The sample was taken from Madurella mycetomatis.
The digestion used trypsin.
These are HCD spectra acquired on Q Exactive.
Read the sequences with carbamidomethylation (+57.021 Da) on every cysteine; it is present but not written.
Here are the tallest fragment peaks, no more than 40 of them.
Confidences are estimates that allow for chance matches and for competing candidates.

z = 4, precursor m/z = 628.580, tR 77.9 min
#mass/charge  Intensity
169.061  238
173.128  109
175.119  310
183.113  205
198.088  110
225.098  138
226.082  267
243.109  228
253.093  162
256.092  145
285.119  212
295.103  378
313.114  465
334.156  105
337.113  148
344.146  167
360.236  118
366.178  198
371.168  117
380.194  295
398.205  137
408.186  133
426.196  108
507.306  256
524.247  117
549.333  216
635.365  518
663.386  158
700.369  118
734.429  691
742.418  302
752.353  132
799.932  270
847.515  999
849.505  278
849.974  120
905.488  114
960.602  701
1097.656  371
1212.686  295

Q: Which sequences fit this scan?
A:
  EGGSINQQVDSALDHLLVQFGKR	0.99

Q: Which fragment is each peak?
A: 847.515 y7 | 960.602 y8 | 734.429 y6 | 635.365 y5 | 313.114 b4-H2O | 1097.656 y9 | 175.119 y1 | 742.418 y13^2 | 1212.686 y10 | 799.932 y14^2 | 226.082 b3-H2O | 507.306 y4 | 169.061 b2-H2O | 243.109 int NQ | 549.333 y9^2 | 366.178 int LDH | 253.093 int DH | 663.386 y11^2 | 225.098 int DH-CO | 360.236 y3 | 371.168 int NQQ | 426.196 b5-H2O

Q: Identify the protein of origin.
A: Transaldolase (MMYC01_207653, A0A175VW03), residues 63 to 85.

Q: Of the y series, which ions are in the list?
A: y1, y3, y4, y5, y6, y7, y8, y9, y10, y11, y13 and y14.

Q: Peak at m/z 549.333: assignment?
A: That's y9^2 at m/z 549.333, in other words the last 9 residues (HLLVQFGKR), charge 2+.